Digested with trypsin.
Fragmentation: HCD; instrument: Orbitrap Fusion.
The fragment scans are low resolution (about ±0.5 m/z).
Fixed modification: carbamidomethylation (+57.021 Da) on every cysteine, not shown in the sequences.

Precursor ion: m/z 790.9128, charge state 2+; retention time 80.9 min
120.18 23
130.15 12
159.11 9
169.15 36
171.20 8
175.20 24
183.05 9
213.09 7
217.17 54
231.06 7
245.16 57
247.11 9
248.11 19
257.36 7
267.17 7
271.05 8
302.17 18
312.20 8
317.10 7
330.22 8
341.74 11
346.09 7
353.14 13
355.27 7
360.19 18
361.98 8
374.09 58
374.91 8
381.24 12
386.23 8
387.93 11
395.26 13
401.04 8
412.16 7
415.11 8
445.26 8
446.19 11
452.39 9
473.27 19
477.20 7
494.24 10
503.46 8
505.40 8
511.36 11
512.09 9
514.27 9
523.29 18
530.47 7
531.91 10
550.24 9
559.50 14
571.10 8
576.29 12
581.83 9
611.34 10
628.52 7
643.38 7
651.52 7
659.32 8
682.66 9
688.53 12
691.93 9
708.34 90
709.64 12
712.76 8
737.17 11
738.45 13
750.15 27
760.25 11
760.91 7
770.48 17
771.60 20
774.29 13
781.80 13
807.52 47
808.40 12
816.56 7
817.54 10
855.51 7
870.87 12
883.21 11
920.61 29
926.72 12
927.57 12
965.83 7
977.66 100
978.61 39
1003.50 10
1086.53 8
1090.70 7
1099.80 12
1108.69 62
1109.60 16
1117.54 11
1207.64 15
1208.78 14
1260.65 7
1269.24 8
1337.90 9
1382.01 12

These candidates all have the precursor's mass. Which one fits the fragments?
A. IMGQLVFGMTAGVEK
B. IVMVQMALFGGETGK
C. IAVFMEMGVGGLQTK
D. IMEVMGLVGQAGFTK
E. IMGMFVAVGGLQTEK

Candidate D. Matching b and y ions: 6 for A, 5 for B, 3 for C, 15 for D and 4 for E.

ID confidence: 99%
Identified fragments: 120.18 = immonium F | 130.15 = y1-NH3 | 217.17 = a2 | 231.06 = y2-NH3 | 245.16 = b2 | 248.11 = y2 | 374.09 = b3 | 374.91 = b3 isotope | 395.26 = y3 | 445.26 = a4 | 452.39 = y4 | 473.27 = b4 | 505.40 = y5-H2O | 523.29 = y5 | 576.29 = a5 | 643.38 = b6-H2O | 651.52 = y6 | 708.34 = y7 | 774.29 = b7 | 781.80 = precursor-H2O^2+ | 807.52 = y8 | 808.40 = y8 isotope | 855.51 = b8-H2O | 920.61 = y9 | 977.66 = y10 | 978.61 = y10 isotope | 1090.70 = y11-H2O | 1108.69 = y11 | 1109.60 = y11 isotope | 1207.64 = y12 | 1208.78 = y12 isotope